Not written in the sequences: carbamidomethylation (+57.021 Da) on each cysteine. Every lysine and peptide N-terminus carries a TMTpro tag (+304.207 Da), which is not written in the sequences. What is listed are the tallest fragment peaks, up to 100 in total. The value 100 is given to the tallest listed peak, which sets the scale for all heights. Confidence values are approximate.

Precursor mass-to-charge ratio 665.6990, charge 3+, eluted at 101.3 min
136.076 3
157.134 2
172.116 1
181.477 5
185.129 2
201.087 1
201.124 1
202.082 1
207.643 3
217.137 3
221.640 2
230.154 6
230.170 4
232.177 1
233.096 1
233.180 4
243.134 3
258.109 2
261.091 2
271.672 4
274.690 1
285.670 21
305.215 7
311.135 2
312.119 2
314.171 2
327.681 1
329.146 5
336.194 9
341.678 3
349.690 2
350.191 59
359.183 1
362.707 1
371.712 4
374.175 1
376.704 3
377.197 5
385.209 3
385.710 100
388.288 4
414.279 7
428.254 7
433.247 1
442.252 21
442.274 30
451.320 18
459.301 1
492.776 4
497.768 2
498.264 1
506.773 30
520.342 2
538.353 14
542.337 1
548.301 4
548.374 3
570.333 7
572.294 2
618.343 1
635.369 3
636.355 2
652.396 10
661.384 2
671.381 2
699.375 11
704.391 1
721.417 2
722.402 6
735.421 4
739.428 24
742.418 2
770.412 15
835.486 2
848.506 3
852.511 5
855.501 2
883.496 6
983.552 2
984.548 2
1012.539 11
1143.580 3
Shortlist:
#1 HQEALEMISNSK | 99%
Mass error: -0.0 ppm | Bonds covered: 11 of 11 | From protein: Secernin-3 (Scrn3, Q3TMH2) | Order not fixed by the main ion series: none
Annotation:
157.134 internal AL-CO
185.129 internal AL
201.087 internal EA
201.124 internal IS
202.082 internal SN
221.640 b1^2+
233.096 internal EM-CO
243.134 internal LE
258.109 internal QE
261.091 internal EM
285.670 b2^2+
305.215 whole tag
311.135 internal QEA-H2O
314.171 internal EAL
329.146 internal QEA
341.678 b3-NH3^2+
350.191 b3^2+
374.175 internal LEM
376.704 b4-H2O^2+
377.197 b4-NH3^2+
385.710 b4^2+
414.279 a1
433.247 b5-H2O^2+
442.252 b5^2+
442.274 b1
451.320 y1
497.768 b6-H2O^2+
498.264 b6-NH3^2+
506.773 b6^2+
520.342 y2-H2O
538.353 y2
542.337 a2
570.333 b2
572.294 b7^2+
635.369 y3-NH3
652.396 y3
671.381 a3
699.375 b3
721.417 y4-H2O
722.402 y4-NH3
739.428 y4
742.418 a4
770.412 b4
835.486 y5-NH3
852.511 y5
855.501 a5
883.496 b5
983.552 y6
984.548 a6
1012.539 b6
1143.580 b7

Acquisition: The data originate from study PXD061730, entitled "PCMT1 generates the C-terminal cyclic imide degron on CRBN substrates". Species listed for the study: Homo sapiens and Mus musculus. Experimental condition: run type: fraction series; material: hippocampus; tmt channels: wild type and Crbn knockout mice (4 each); fraction: 10. Cleaved with trypsin. Fragment spectra were generated by HCD and measured on Orbitrap Eclipse.